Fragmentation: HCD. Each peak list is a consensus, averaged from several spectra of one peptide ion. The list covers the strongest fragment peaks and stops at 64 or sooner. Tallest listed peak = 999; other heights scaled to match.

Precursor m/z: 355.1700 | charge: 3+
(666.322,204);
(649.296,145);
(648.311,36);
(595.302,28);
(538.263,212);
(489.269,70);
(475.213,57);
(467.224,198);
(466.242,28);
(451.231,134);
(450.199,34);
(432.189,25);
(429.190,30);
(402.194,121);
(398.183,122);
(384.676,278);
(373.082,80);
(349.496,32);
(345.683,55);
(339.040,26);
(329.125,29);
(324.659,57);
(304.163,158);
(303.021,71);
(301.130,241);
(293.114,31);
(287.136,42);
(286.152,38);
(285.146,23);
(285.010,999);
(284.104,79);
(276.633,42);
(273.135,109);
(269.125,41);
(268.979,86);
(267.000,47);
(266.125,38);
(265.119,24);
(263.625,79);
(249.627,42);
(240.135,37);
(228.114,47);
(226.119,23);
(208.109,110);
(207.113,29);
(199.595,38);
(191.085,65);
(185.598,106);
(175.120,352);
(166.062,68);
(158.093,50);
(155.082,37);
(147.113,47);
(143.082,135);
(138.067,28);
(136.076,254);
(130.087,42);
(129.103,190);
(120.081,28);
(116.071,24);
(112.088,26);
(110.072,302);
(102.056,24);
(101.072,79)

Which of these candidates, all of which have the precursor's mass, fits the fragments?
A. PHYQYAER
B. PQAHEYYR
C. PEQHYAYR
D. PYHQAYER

Which one? D, PYHQAYER. Count of matched b and y ions: 7 for A, 2 for B, 1 for C and 9 for D.

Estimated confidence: confident
Fragment annotation: 175.12 (y1), 304.16 (y2), 467.22 (y3), 538.26 (y4), 666.32 (y5), 402.19 (y6++), 398.18 (b3), 199.60 (b3++), 263.63 (b4++), 158.09 (y1-NH3), 286.15 (y2-H2O), 287.14 (y2-NH3), 450.20 (y3-NH3), 648.31 (y5-H2O), 649.30 (y5-NH3), 324.66 (y5-H2O++), 475.21 (y7-NH3++), 349.50 (precursor-NH3+++), 429.19 (internal YHQ), 101.07 (Q immonium), 102.06 (E immonium), 110.07 (H immonium), 112.09 (R-NH3 immonium), 136.08 (Y immonium)